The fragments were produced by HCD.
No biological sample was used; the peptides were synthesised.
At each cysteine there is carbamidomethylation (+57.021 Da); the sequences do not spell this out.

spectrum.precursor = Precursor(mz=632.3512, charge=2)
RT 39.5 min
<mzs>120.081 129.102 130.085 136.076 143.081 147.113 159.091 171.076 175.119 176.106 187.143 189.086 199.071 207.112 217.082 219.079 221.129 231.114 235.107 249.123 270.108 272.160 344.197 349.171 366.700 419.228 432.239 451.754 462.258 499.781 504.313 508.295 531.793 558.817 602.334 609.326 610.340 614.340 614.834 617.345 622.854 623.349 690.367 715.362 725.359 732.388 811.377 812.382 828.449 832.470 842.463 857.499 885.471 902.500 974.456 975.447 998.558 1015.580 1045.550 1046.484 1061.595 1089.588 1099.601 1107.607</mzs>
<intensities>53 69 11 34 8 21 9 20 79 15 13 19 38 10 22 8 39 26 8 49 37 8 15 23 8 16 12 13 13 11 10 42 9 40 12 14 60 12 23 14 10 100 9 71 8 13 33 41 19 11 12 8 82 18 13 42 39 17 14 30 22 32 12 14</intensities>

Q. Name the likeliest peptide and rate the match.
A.
* FTLGLGSRAWR (99%)

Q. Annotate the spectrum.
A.
  175.119 y(1)
  432.239 y(3)
  732.388 y(6)
  366.700 y(6)^2+
  902.500 y(8)
  451.754 y(8)^2+
  1015.580 y(9)
  508.295 y(9)^2+
  558.817 y(10)^2+
  249.123 b(2)
  419.228 b(4)
  832.470 b(8)
  1089.588 b(10)
  715.362 y(6)-NH3
  828.449 y(7)-NH3
  885.471 y(8)-NH3
  998.558 y(9)-NH3
  499.781 y(9)-NH3^2+
  1099.601 y(10)-NH3
  231.114 b(2)-H2O
  344.197 b(3)-H2O
  221.129 a(2)
  1061.595 a(10)
  623.349 precursor-H2O^2+
  272.160 internal-TLG
  120.081 imm F
  159.091 imm W

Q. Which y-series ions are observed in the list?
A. y1, y3, y6, y8, y9 and y10.

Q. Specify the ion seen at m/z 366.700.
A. That peak, m/z 366.700, is y(6)^2+: the last 6 residues (GSRAWR), charge 2+.